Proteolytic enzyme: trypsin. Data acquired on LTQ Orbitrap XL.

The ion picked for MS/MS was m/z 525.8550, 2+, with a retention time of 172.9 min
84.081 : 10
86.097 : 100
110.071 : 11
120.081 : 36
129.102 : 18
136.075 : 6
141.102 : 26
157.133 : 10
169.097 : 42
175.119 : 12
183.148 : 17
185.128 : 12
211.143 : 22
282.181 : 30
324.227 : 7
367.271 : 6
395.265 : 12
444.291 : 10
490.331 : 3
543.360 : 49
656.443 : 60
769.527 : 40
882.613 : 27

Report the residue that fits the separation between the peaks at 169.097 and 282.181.
The gap amounts to 113.084; the matching residue is leucine or isoleucine (L/I) at residue mass 113.084.

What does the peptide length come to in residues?
10 residues long.

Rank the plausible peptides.
APLLIVVVAR
Match confidence: very strong, 99%

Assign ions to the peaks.
86.097: immonium L/I
656.443: y6
543.360: y5
169.097: b2
769.527: y7
282.181: b3
882.613: y8
141.102: a2
211.143: int(PL)
183.148: int(PL-CO)
395.265: b4
175.119: y1
444.291: y4
324.227: int(PLL)
367.271: a4
490.331: y9(2+)

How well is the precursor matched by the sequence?
We calculate m/z 525.8553, so the error is -0.6 ppm.

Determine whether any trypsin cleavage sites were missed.
No site was missed.

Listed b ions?
b2, b3 and b4.